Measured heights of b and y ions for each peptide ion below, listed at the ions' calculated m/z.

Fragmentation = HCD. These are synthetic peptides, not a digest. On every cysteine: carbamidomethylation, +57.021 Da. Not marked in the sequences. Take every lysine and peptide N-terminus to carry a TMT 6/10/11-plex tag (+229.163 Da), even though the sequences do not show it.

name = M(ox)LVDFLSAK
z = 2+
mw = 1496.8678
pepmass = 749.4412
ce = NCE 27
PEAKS
376.276 29 y1
377.206 36 b1
447.313 24 y2
490.290 21 b2
534.345 37 y3
589.358 34 b3
647.429 18 y4
704.385 80 b4
794.497 100 y5
851.453 18 b5
909.524 47 y6
964.538 16 b6
1008.593 16 y7
1051.570 7 b7
1121.677 15 y8

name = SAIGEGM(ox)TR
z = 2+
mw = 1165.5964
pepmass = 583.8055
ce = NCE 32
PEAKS
175.119 49 y1
276.167 19 y2
317.202 30 b1
388.239 37 b2
480.223 37 y4
501.323 57 b3
558.345 26 b4
609.266 5 y5
666.288 22 y6
687.387 100 b5
744.409 54 b6
779.372 18 y7
850.409 21 y8
891.444 26 b7
992.492 23 b8

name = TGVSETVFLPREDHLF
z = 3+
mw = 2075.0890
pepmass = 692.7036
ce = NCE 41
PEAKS
166.086 10 y1
279.170 9 y2
331.218 12 b1
388.239 19 b2
416.229 3 y3
487.308 45 b3
574.340 26 b4
703.382 47 b5
708.906 3 b11^2
773.427 3 b12^2
804.430 44 b6
816.400 1 y6
830.941 100 b13^2
899.470 9 b14^2
903.498 20 b7
913.453 16 y7
1026.537 6 y8
1050.567 10 b8
1163.651 4 b9
1173.605 9 y9
1272.674 2 y10
1502.764 1 y12

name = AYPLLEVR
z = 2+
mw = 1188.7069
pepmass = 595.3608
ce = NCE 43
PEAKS
175.119 71 y1
274.187 100 y2
301.207 66 b1
363.729 1 y6^2
403.230 4 y3
464.271 79 b2
516.314 4 y4
561.323 9 b3
629.398 3 y5
674.407 44 b4
726.451 19 y6
787.492 13 b5
889.514 8 y7
916.534 10 b6

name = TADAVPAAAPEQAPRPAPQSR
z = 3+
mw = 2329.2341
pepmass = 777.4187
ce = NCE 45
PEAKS
175.119 22 y1
262.151 4 y2
331.218 15 b1
402.255 8 b2
406.230 1 y7^2
454.757 4 y8^2
487.262 11 y4
490.275 2 y9^2
517.282 100 b3
554.305 9 y10^2
558.299 3 y5
588.319 78 b4
655.352 29 y6
667.352 6 y12^2
687.387 66 b5
702.871 3 y13^2
738.389 3 y14^2
773.908 2 y15^2
784.440 3 b6
822.434 17 y16^2
855.477 8 b7
871.968 2 y17^2
907.487 5 y18^2
908.506 4 y8
926.514 6 b8
997.552 3 b9
1107.602 1 y10
1333.697 3 y12
1643.861 3 y16

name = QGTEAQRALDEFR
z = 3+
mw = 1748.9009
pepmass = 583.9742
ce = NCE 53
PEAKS
120.081 100 F immonium
175.119 83 y1
226.119 9 y3^2
322.187 67 y2
358.229 31 b1
415.250 26 b2
451.230 30 y3
500.772 7 b7^2
516.298 26 b3
536.291 1 b8^2
566.257 7 y4
645.341 29 b4
650.346 4 b10^2
679.341 5 y5
716.378 7 b5
750.378 7 y6
844.436 4 b6
1071.574 1 b8

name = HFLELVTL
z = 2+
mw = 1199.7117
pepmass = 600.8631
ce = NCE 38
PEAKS
132.102 9 y1
233.150 39 y2
367.229 29 b1
378.716 93 b4^2
435.258 25 b5^2
514.298 40 b2
627.382 24 b3
756.424 100 b4
869.508 44 b5
968.577 7 b6

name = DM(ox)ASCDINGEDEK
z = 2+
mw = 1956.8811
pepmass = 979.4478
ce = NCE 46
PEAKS
345.197 100 b1
376.276 37 y1
492.233 6 b2
505.318 47 y2
563.270 2 b3
620.345 15 y3
650.302 2 b4
749.388 3 y4
806.409 12 y5
920.452 9 y6
925.359 3 b6
1033.536 6 y7
1148.563 1 y8
1308.594 1 y9

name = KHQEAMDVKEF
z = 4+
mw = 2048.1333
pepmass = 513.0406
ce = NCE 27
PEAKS
166.086 19 y1
284.853 1 b3^3
295.129 3 y2
327.868 11 b4^3
351.547 22 b5^3
362.747 4 b2^2
395.227 2 b6^3
426.776 3 b3^2
433.569 39 b7^3
466.592 2 b8^3
491.298 9 b4^2
526.816 23 b5^2
585.678 100 b9^3
592.337 7 b6^2
628.692 51 b10^3
649.850 41 b7^2
652.387 15 y3
699.384 2 b8^2
751.455 2 y4
866.482 2 y5

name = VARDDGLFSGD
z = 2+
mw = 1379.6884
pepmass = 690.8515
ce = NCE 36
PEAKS
134.045 9 y1
191.066 15 y2
278.098 16 y3
329.239 8 b1
393.719 100 b5^2
400.276 3 b2
422.230 13 b6^2
425.167 6 y4
478.772 18 b7^2
552.306 25 b8^2
556.377 1 b3
595.822 17 b9^2
624.333 14 b10^2
671.404 3 b4
786.431 6 b5
843.452 2 b6
956.536 6 b7
1052.464 4 y10
1103.605 3 b8

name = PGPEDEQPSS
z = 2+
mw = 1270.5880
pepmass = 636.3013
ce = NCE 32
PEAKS
193.082 8 y2
290.135 100 y3
384.244 8 b2
418.193 1 y4
610.340 16 b4
725.367 24 b5
854.409 23 b6
982.468 85 b7

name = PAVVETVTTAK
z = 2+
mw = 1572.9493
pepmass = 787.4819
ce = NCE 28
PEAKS
327.223 2 b1
376.276 62 y1
398.260 58 b2
447.313 30 y2
497.328 100 b3
548.361 24 y3
596.397 54 b4
649.408 50 y4
725.440 49 b5
748.477 22 y5
826.487 28 b6
849.524 36 y6
925.556 20 b7
978.567 41 y7
1026.603 12 b8
1077.635 43 y8
1127.651 2 b9
1176.704 14 y9
1198.688 3 b10
1247.741 6 y10

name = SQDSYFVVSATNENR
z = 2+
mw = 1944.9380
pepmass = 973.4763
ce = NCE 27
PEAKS
175.119 15 y1
289.162 34 y2
317.202 15 b1
418.204 3 y3
445.261 13 b2
532.247 4 y4
560.288 100 b3
633.295 8 y5
647.320 12 b4
704.332 6 y6
791.364 26 y7
810.383 16 b5
890.433 17 y8
957.452 20 b6
989.501 14 y9
1056.520 22 b7
1136.569 12 y10
1155.588 21 b8
1242.620 4 b9
1313.657 2 b10
1386.665 32 y12
1414.705 3 b11
1501.692 3 y13
1629.750 3 y14

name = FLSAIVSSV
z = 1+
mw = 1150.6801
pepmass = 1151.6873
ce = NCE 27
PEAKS
377.239 12 b1
490.323 19 b2
577.355 23 b3
648.392 48 b4
761.476 98 b5
860.544 100 b6
947.576 40 b7
1034.608 12 b8